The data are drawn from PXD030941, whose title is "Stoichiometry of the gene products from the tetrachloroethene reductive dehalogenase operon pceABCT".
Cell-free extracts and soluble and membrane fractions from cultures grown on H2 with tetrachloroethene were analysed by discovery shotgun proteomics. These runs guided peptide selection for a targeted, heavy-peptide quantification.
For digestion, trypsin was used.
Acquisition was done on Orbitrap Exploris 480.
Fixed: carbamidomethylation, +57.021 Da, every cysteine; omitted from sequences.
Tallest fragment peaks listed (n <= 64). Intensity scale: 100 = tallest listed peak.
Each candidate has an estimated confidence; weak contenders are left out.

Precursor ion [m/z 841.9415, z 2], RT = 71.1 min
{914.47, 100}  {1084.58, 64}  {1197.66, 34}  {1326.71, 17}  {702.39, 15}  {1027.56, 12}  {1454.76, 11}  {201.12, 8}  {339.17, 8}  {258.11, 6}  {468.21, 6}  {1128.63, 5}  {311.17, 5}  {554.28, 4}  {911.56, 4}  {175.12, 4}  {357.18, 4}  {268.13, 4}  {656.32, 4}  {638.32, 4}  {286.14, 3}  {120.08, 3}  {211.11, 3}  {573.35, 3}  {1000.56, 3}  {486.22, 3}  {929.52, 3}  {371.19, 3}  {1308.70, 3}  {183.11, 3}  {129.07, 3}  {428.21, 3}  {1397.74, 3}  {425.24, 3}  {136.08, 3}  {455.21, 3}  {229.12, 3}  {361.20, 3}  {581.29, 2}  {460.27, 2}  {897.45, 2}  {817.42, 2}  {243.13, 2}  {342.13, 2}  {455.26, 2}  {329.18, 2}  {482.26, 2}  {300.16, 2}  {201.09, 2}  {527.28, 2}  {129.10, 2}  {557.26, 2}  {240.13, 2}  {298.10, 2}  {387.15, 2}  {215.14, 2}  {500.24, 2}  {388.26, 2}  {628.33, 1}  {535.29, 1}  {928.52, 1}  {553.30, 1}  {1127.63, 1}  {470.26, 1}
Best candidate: EVGAELGIPDEIVWR
Match confidence: firm, 99%
Modifications: none | Error: +0.5 ppm | Backbone bonds with an ion: 13 of 14 | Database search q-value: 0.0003 | Precursor neutral mass: 1681.868 Da | Order not fixed by the main ion series: E1-V2
Peak annotations:
129.07  internal GA
175.12  y1
201.09  internal AE
201.12  a2
211.11  b2-H2O
215.14  internal EL-CO
229.12  b2
243.13  internal EL
258.11  internal GAE
268.13  b3-H2O
286.14  b3
300.16  internal ELG
329.18  a4
339.17  b4-H2O
342.13  internal PDE
357.18  b4
361.20  y2
371.19  internal GAEL
455.21  internal IPDE
460.27  y3
468.21  b5-H2O
486.22  b5
554.28  internal PDEIV
573.35  y4
581.29  b6-H2O
628.33  a7
638.32  b7-H2O
656.32  b7
702.39  y5
817.42  y6
897.45  y7-NH3
914.47  y7
1027.56  y8
1084.58  y9
1197.66  y10
1308.70  y11-H2O
1326.71  y11
1397.74  y12
1454.76  y13